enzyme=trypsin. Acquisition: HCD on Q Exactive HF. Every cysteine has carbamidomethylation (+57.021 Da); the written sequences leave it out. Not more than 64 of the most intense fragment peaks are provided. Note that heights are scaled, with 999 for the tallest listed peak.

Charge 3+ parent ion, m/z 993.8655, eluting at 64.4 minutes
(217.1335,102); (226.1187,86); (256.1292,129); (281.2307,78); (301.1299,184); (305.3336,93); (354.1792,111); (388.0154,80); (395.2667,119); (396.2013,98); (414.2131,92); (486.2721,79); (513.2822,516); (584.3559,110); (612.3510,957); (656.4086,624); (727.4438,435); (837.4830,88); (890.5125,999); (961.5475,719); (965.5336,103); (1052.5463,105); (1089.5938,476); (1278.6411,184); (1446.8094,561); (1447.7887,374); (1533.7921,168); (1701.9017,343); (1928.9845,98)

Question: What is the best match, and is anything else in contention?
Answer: HYIVVPQQSPEPASPFLQAYAPSLLAR (99%)

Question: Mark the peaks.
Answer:
* 226.1187 = int(PQ)
* 256.1292 = int(PAS)
* 301.1299 = b2
* 354.1792 = int(PQQ)
* 396.2013 = b3-H2O
* 414.2131 = b3
* 486.2721 = int(PFLQ)
* 513.2822 = b4
* 584.3559 = a5
* 612.3510 = b5
* 656.4086 = y6
* 727.4438 = y7
* 890.5125 = y8
* 961.5475 = y9
* 965.5336 = b8
* 1052.5463 = b9
* 1089.5938 = y10
* 1278.6411 = b11
* 1446.8094 = y13
* 1533.7921 = b14

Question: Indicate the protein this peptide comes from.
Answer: Subunit of the RNA polymerase II mediator complex (BJF96_g8644, A0AA45AIL4), residues 79 to 105.

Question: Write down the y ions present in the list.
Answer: y6, y7, y8, y9, y10 and y13.

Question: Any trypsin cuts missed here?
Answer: No missed sites.

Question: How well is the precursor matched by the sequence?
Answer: From the calculated m/z, 993.8624, an error of +3.1 ppm follows.